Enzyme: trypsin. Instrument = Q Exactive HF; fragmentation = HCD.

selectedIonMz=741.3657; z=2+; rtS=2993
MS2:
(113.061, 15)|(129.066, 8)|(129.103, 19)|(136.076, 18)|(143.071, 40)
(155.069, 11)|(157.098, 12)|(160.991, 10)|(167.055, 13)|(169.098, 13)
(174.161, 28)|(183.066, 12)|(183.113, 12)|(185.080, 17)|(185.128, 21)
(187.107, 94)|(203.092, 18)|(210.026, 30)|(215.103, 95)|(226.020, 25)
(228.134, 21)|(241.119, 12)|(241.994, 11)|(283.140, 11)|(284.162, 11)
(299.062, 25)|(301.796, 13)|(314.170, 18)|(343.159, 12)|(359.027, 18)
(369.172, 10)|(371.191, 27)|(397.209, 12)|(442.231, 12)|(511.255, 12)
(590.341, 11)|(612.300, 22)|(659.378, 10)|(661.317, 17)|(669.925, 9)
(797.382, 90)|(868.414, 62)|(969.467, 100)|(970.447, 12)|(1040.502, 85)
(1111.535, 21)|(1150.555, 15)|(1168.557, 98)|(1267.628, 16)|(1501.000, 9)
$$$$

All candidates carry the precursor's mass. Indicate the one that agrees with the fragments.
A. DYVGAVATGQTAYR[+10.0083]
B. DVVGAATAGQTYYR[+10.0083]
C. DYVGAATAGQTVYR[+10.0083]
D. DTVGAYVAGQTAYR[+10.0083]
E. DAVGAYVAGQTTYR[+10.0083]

Choice B (DVVGAATAGQTYYR[+10.0083]).

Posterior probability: 0.99
Marked peaks: {"969.467": "y8", "1168.557": "y11", "215.103": "b2", "187.107": "a2", "797.382": "y6", "1040.502": "y9", "868.414": "y7", "371.191": "b4", "612.300": "y4", "228.134": "int. VGA", "185.128": "y1", "1111.535": "y10", "129.103": "int. VG-28", "136.076": "Y immonium", "314.170": "b3", "1267.628": "y12", "1150.555": "y11-18", "442.231": "b5", "157.098": "int. VG", "511.255": "y3", "129.066": "int. GA"}